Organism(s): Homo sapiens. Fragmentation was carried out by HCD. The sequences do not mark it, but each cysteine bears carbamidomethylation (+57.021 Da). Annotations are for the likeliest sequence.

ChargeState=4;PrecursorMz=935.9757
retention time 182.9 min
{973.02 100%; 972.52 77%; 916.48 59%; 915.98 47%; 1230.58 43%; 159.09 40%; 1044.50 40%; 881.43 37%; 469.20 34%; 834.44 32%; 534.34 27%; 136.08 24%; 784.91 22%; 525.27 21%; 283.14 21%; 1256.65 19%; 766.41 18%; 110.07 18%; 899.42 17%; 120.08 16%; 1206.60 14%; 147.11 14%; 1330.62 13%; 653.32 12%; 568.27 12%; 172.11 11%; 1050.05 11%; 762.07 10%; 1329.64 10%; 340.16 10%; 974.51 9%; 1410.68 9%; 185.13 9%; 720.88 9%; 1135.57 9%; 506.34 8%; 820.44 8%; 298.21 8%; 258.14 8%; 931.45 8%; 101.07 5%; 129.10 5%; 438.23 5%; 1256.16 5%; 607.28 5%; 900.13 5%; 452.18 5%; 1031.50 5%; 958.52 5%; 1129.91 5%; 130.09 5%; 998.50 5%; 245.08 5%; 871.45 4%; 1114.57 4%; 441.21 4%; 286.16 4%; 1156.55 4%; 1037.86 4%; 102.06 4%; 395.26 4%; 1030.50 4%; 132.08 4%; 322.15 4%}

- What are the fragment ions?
  y1 +K (147.11), y3 +YQ (438.23), y4 +S (525.27), y5 +Q (653.32), y6 +I (766.41), y7 +D (881.43), y8 +Y (1044.50), y9 +W (1230.58), y10 +V (1329.64), y15^2 (899.42), b2 +AL (185.13), b3 +L (298.21), b5 +VH (534.34), b15^2 (720.88), b16^2 +Q (784.91), b17^2 +V (834.44), b18^2 +Y (915.98), b19^2 +L (972.52), b25^2 (1256.16), y1-H2O (129.10), y1-NH3 (130.09), y2-NH3 (258.14), y9-NH3^2 (607.28), a5 (506.34), PGQ internal (283.14), VW internal (286.16), PGQG internal (340.16), PGQGE internal (469.20), PGQGEV internal (568.27), imm Q (101.07), imm E (102.06), imm H (110.07), imm Y (136.08), imm W (159.09), b18^2 13C (916.48), b19^2 13C (973.02)

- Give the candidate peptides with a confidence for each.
  1. ALLVHPVSDSGAHGVQVYLPGQGEVWYDIQSYQK (confidence 0.99)

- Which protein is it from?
  Neutral alpha-glucosidase AB (GANAB, Q14697), residues 751 to 784.

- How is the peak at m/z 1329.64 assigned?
  The peak at m/z 1329.64 is the ion y10, which here means the last 10 residues (VWYDIQSYQK), charge 1+.

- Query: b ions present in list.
  b2, b3, b5, b15, b16, b17, b18, b19 and b25.

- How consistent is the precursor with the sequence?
  The deviation from the calculated m/z of 935.9731 is +2.7 ppm.